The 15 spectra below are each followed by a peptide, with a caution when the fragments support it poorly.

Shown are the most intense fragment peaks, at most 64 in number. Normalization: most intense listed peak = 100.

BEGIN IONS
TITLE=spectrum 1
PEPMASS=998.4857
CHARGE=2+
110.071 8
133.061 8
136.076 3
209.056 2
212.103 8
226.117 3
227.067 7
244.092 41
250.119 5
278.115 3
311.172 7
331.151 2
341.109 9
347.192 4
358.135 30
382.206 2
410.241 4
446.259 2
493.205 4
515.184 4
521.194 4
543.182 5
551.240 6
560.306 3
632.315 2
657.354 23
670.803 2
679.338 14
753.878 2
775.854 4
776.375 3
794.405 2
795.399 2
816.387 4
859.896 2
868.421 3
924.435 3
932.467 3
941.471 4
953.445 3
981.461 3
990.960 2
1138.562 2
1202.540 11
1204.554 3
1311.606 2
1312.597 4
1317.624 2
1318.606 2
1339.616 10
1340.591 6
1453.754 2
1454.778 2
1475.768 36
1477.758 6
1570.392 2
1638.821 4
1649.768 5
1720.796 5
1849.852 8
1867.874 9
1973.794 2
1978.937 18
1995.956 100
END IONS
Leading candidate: no peptide assigned

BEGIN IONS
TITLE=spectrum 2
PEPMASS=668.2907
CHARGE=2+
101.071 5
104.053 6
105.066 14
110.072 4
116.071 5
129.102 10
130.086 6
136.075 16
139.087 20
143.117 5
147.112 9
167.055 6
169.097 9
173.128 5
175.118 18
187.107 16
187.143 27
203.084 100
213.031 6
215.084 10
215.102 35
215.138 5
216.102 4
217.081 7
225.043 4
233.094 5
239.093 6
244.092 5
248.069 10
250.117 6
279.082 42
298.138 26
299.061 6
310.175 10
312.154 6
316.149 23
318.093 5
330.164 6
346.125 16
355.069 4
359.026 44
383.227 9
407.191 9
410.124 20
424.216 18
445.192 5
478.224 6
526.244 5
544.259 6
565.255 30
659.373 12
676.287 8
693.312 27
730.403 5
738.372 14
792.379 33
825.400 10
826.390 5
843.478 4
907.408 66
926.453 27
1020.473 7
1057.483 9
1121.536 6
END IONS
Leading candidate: M[Oxidation]MMTSGTGVKYN
Match confidence: 45%
Close rivals: MM[Oxidation]MTSGTGVKYN (35%)
Same sequence; the site is what is uncertain.
Labelled peaks for the leading candidate:
104.053 Imm-M
136.075 Imm-Y
215.084 b(2)-CH4SO
279.082 b(2)
346.125 b(3)-CH4SO
407.191 y(3)-NH3
410.124 b(3)
424.216 y(3)
738.372 y(7)
825.400 y(8)
926.453 y(9)
1057.483 y(10)

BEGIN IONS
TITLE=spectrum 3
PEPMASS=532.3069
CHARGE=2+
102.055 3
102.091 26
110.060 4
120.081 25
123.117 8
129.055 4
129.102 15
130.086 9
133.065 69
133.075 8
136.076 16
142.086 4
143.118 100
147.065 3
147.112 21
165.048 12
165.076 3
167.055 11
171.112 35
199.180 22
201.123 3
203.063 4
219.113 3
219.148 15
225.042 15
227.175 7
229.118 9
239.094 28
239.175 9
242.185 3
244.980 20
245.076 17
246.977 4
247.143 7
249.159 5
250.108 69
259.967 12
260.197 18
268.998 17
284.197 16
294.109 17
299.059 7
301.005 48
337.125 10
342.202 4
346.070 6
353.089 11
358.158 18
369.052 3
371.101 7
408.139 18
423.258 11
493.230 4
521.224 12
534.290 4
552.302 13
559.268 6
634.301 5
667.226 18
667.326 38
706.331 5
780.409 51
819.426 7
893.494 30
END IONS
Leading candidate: no peptide assigned

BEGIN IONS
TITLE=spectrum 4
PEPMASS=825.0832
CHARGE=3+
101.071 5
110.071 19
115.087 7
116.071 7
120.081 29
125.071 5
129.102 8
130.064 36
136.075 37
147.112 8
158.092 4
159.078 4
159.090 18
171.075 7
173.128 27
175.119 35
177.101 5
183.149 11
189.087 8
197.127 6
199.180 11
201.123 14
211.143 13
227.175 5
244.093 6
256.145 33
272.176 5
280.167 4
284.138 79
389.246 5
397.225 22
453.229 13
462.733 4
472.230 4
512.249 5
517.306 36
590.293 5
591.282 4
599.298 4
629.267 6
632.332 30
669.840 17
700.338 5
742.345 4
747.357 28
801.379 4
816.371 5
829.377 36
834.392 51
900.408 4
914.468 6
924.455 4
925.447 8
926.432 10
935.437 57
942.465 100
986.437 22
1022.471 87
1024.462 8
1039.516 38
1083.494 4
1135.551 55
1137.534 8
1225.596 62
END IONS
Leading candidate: TVSFHNE[Methyl]LPWILSTSDDQTIR
Match confidence: 30%
Labelled peaks:
101.071 Imm-Q
110.071 Imm-H
120.081 Imm-F
158.092 y(1)-NH3
159.090 Imm-W
171.075 internal ST-H2O
173.128 a(2)
175.119 y(1)
183.149 internal LP-CO
189.087 internal ST
199.180 internal IL-CO
201.123 b(2)
211.143 internal LP
227.175 internal IL
244.093 internal DQ
256.145 internal PW-CO
284.138 internal PW
389.246 y(3)
462.733 b(8)-H2O^2
517.306 y(4)
632.332 y(5)
669.840 b(11)^2
747.357 y(6)
801.379 a(7)
816.371 y(7)-H2O
829.377 b(7)
834.392 y(7)
914.468 a(8)
924.455 b(8)-H2O
925.447 b(8)-NH3
935.437 y(8)
942.465 b(8)
1022.471 y(9)
1039.516 b(9)
1135.551 y(10)
1225.596 b(10)

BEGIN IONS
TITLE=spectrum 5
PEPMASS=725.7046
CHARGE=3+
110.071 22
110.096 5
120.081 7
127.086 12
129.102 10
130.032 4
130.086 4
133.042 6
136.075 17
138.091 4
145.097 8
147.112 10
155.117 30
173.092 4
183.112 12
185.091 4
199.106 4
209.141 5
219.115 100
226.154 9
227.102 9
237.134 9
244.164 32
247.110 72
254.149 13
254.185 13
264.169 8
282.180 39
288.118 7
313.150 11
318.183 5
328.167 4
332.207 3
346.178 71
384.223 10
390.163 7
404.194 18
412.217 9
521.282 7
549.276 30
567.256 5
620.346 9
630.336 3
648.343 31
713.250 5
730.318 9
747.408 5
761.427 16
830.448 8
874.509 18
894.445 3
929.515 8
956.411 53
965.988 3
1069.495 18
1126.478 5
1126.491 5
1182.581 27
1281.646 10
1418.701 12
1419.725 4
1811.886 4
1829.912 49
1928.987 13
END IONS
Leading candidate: MVVPSAGVHIILPEYYC[Carbamidomethyl]PK via the M+2 peak
Match confidence: 90%
Labelled peaks:
110.071 Imm-H
129.102 y(1)-H2O
130.086 y(1)-NH3
133.042 Imm-C(cam)
136.075 Imm-Y
147.112 y(1)
226.154 y(2)-H2O
244.164 y(2)
313.150 internal PSAG
390.163 internal PEY
404.194 y(3)
412.217 internal PSAGV
549.276 internal PSAGVH
567.256 y(4)
648.343 y(10)^2
730.318 y(5)
956.411 y(7)
1069.495 y(8)
1182.581 y(9)

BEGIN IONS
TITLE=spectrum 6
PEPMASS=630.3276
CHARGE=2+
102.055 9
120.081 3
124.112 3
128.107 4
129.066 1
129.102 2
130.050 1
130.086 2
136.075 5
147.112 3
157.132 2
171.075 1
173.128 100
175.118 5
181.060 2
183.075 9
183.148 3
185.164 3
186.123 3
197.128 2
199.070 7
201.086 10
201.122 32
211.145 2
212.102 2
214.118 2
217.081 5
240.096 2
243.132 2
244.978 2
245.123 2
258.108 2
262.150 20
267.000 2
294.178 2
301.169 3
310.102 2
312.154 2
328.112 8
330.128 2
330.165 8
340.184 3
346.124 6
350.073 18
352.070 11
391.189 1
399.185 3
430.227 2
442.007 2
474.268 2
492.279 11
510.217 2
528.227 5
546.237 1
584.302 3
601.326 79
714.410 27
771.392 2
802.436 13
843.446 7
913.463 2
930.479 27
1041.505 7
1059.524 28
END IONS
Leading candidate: SIESQ[Deamidated]IPLESR
Match confidence: 99%
Labelled peaks:
102.055 Imm-E
173.128 a(2)
175.118 y(1)
183.148 internal IP-CO
199.070 internal ES-H2O
201.122 b(2)
211.145 internal IP
217.081 internal ES
243.132 internal IE
245.123 y(2)-NH3
262.150 y(2)
301.169 y(5)^2
312.154 b(3)-H2O
328.112 internal ESQ[Deamidated]-H2O
330.165 b(3)
340.184 internal Q[Deamidated]IP
346.124 internal ESQ[Deamidated]
391.189 y(3)
399.185 b(4)-H2O
528.227 b(5)-H2O
546.237 b(5)
584.302 y(5)-NH3
601.326 y(5)
714.410 y(6)
843.446 y(7)
913.463 y(8)-NH3
930.479 y(8)
1041.505 y(9)-H2O
1059.524 y(9)

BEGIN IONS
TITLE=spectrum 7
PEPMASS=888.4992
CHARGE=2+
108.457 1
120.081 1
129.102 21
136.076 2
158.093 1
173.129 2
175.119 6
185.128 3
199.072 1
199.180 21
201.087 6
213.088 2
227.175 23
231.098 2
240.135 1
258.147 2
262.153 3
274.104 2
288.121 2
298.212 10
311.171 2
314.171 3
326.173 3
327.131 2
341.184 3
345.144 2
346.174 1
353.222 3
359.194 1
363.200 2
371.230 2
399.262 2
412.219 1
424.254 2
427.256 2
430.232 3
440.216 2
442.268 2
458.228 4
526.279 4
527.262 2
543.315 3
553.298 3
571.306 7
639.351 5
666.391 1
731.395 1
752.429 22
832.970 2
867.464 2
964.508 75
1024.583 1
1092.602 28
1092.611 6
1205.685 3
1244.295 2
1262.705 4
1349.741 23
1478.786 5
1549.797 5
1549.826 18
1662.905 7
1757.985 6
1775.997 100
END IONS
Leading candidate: unidentified

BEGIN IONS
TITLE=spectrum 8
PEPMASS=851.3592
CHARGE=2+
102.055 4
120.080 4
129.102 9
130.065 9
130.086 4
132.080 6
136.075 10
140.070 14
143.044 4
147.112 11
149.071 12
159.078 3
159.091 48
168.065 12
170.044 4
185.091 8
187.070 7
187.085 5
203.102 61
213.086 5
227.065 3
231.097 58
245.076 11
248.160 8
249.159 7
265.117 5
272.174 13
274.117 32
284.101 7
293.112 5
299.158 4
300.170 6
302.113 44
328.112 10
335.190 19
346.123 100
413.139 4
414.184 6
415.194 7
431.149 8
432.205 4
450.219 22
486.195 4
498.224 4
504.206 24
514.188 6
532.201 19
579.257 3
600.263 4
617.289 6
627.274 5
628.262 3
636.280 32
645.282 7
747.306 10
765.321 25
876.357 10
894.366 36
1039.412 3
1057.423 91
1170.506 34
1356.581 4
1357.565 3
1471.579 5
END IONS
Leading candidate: no confident match

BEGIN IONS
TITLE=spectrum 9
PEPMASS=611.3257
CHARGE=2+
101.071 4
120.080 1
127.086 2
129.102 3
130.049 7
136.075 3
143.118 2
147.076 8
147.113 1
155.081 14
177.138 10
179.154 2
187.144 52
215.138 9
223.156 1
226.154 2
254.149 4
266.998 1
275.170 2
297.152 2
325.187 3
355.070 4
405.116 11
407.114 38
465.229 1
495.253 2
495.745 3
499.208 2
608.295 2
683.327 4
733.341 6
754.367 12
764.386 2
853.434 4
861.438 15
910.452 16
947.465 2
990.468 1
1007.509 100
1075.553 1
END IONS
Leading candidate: TLPGVAALSDKQ with a sodium ion in place of a proton (+21.982 Da); the site is not settled
Match confidence: 90%
Labelled peaks:
101.071 Imm-Q
127.086 internal PG-CO
130.049 y(1)-NH3
147.076 y(1)
155.081 internal PG
187.144 a(2)
215.138 b(2)
254.149 internal PGV
275.170 y(2)
325.187 internal PGVA
495.253 y(10)-H2O^2
495.745 y(10)-NH3^2
499.208 y(4)
683.327 y(6)
754.367 y(7)
853.434 y(8)
910.452 y(9)
947.465 b(10)
1007.509 y(10)

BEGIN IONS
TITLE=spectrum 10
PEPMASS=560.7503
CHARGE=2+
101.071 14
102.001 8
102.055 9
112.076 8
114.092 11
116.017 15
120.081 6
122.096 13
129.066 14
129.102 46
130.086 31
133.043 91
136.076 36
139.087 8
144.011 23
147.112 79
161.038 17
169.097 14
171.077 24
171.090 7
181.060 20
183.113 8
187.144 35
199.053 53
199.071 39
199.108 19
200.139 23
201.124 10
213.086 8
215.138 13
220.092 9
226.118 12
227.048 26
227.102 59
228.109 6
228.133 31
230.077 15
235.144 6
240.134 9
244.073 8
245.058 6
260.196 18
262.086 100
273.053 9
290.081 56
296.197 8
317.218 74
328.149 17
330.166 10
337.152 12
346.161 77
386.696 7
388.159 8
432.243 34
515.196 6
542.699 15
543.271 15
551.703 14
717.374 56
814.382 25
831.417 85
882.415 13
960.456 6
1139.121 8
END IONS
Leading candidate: no peptide assigned

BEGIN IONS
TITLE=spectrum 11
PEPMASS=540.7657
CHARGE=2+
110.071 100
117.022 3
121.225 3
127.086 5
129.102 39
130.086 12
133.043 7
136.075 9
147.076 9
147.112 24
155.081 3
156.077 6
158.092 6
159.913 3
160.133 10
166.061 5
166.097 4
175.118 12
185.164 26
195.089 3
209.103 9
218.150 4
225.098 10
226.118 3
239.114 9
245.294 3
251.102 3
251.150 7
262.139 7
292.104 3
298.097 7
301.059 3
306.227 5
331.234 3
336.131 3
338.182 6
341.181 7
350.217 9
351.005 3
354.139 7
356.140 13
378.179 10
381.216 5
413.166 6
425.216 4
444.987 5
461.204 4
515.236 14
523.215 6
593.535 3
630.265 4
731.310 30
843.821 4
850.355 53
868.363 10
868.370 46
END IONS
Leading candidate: VLHTDHC[Carbamidomethyl]AK
Match confidence: 99%
Labelled peaks:
110.071 Imm-H
129.102 y(1)-H2O
130.086 y(1)-NH3
133.043 Imm-C(cam)
147.112 y(1)
185.164 a(2)
218.150 y(2)
239.114 internal HT
251.150 internal LH
298.097 internal HC[Carbamidomethyl]
336.131 internal HTD-H2O
350.217 b(3)
354.139 internal HTD
378.179 y(3)
515.236 y(4)
630.265 y(5)
731.310 y(6)
850.355 y(7)-H2O
868.370 y(7)

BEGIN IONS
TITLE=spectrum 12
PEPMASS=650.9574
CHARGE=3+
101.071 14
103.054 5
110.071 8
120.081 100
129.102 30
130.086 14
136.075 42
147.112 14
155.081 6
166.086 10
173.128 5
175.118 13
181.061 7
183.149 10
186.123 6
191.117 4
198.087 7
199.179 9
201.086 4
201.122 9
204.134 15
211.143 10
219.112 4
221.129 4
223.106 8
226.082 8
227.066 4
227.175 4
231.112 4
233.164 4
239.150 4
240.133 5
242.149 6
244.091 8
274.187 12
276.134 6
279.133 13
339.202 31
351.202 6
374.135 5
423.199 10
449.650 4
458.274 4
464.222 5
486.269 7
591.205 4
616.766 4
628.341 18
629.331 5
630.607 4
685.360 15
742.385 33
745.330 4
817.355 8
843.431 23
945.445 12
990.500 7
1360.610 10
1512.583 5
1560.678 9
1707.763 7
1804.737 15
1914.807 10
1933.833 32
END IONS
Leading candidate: QDFAEATNEPGLAFAFGK with a calcium ion in place of two protons (+37.947 Da); the site is not settled
Match confidence: 40%
Labelled peaks:
101.071 a(1)
120.081 Imm-F
129.102 y(1)-H2O
130.086 y(1)-NH3
147.112 y(1)
186.123 y(2)-H2O
204.134 y(2)
226.082 b(2)-H2O
227.066 b(2)-NH3
242.149 internal GLA
244.091 b(2)
276.134 internal AFG
339.202 internal PGLA
351.202 y(3)
374.135 b(3)-NH3
423.199 internal FAFG
486.269 internal PGLAF
745.330 y(14)^2
1360.610 y(13)
1512.583 b(14)-NH3
1560.678 y(15)
1707.763 y(16)
1804.737 b(17)

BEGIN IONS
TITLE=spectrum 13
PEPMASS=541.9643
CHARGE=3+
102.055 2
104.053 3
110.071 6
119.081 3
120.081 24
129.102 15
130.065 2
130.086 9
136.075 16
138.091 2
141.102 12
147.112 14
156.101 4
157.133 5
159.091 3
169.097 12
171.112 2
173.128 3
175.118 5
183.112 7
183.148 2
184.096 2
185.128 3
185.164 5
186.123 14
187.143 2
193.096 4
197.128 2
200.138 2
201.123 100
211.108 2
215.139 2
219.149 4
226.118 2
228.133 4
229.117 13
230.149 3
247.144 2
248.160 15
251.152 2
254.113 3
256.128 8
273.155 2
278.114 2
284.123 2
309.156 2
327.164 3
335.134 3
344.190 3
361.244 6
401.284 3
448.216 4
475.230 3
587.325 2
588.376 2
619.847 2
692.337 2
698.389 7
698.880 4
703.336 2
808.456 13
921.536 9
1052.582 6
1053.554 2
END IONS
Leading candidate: DLASK[Carbamidomethyl]MLGYNIITK
Match confidence: 70%
Labelled peaks:
104.053 Imm-M
129.102 y(1)-H2O
130.086 y(1)-NH3
136.075 Imm-Y
147.112 y(1)
157.133 internal LA-CO
171.112 internal LG
185.128 internal LA
187.143 internal IT-CO
197.128 internal IT-H2O
200.138 internal NI-CO
201.123 a(2)
211.108 b(2)-H2O
215.139 internal IT
228.133 internal NI
229.117 b(2)
230.149 y(2)-H2O
248.160 y(2)
273.155 internal SK[Carbamidomethyl]
278.114 internal YN
335.134 internal GYN
344.190 internal ASK[Carbamidomethyl]
361.244 y(3)
448.216 internal LGYN
475.230 internal ASK[Carbamidomethyl]M
588.376 y(5)
698.389 y(12)^2
703.336 b(6)
808.456 y(7)
921.536 y(8)
1052.582 y(9)

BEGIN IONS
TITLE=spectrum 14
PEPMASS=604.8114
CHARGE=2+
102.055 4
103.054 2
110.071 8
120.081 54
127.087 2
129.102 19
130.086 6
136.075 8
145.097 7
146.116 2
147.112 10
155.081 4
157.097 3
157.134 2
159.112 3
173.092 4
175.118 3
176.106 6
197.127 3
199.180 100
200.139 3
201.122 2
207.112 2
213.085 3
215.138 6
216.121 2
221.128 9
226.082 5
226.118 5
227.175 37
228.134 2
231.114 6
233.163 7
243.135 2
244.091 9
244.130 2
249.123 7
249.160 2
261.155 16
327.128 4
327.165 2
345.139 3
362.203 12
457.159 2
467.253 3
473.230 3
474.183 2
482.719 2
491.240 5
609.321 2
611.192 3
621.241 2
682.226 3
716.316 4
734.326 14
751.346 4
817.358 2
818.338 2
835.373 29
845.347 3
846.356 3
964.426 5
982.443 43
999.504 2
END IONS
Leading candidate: unassigned

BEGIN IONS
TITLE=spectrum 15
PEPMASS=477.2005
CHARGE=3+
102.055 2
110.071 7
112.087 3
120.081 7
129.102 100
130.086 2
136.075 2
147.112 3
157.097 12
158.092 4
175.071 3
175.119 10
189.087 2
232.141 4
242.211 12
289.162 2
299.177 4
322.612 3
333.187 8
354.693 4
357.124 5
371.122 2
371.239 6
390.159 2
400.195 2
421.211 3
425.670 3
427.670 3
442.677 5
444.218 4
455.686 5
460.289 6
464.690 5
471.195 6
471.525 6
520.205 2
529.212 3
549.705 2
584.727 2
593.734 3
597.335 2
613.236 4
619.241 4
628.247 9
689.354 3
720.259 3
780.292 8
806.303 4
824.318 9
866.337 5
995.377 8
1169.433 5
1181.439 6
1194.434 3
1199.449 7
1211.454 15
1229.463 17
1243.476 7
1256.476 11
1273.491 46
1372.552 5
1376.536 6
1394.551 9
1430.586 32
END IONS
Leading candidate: GVSEESNLNETGR plus a calcium ion in place of two protons (+37.947 Da), site not determined
Match confidence: 90%
Labelled peaks:
102.055 Imm-E
112.087 Imm-R-NH3
129.102 a(2)
157.097 b(2)
158.092 y(1)-NH3
175.119 y(1)
232.141 y(2)
333.187 y(3)
444.218 y(4)-H2O
471.195 parent-H2O^3
471.525 parent-NH3^3
520.205 y(9)-H2O^2
529.212 y(9)^2
584.727 y(10)-H2O^2
593.734 y(10)^2
628.247 y(11)-H2O^2
689.354 y(6)
1169.433 y(10)-NH3
1256.476 y(11)-NH3
1273.491 y(11)
1372.552 y(12)

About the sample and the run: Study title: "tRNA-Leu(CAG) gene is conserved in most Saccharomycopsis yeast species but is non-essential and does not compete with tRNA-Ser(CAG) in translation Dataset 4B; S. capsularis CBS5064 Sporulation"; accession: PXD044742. The sample originates from Saccharomycopsis capsularis. The study asks whether the conserved tRNA-Leu(CAG) gene of Saccharomycopsis yeasts causes CUG codons to be read as leucine as well as serine, particularly in meiosis and sporulation genes. This dataset holds shotgun proteomics of sporulating Saccharomycopsis capsularis strain CBS 5064 cultures, searched for CUG-site amino acid identity. Cells scraped from sporulation plates; PreOmics iST lysis, reduction, alkylation, LysC/trypsin digestion, with or without iST fractionation; C18 nanoLC (60 or 180 min) on Q Exactive, data-dependent top-12 HCD. The protein sample was treated with trypsin for digestion. The instrument in this experiment was Q Exactive. Multiply charged fragments may be listed at their singly charged m/z, since the data were charge-deconvoluted.